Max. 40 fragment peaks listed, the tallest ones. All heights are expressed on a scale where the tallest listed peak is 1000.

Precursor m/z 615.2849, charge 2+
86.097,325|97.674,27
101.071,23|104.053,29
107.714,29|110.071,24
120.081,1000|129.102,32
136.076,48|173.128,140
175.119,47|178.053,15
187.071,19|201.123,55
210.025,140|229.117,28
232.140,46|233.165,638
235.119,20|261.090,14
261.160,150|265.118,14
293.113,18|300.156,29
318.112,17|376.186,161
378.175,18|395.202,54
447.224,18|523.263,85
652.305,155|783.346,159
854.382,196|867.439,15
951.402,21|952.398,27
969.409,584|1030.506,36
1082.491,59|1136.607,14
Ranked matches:
#1 FLDAMEQYGR (secure)
Modified residues: none
Chemical formula: C54H80N14O17S
Calculated monoisotopic mass: 1228.5547 Da
Mass error: +0.5 ppm
Share of listed intensity explained: 88%
Fragment assignments:
* 86.10 = imm L/I
* 101.07 = imm Q
* 104.05 = imm M
* 120.08 = imm F
* 136.08 = imm Y
* 175.12 = y1
* 187.07 = internal DA
* 201.12 = internal LD-CO
* 229.12 = internal LD
* 232.14 = y2
* 233.17 = a2
* 261.09 = internal ME
* 261.16 = b2
* 300.16 = internal LDA
* 318.11 = internal DAM
* 376.19 = b3
* 378.18 = y3-NH3
* 395.20 = y3
* 447.22 = b4
* 523.26 = y4
* 652.31 = y5
* 783.35 = y6
* 854.38 = y7
* 951.40 = y8-H2O
* 969.41 = y8
* 1082.49 = y9

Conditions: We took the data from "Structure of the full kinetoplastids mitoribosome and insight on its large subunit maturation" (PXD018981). The study's record names Leishmania tarentolae and Trypanosoma cruzi cruzi. The digesting enzyme was trypsin. Spectra from Q Exactive, fragmentation method HCD.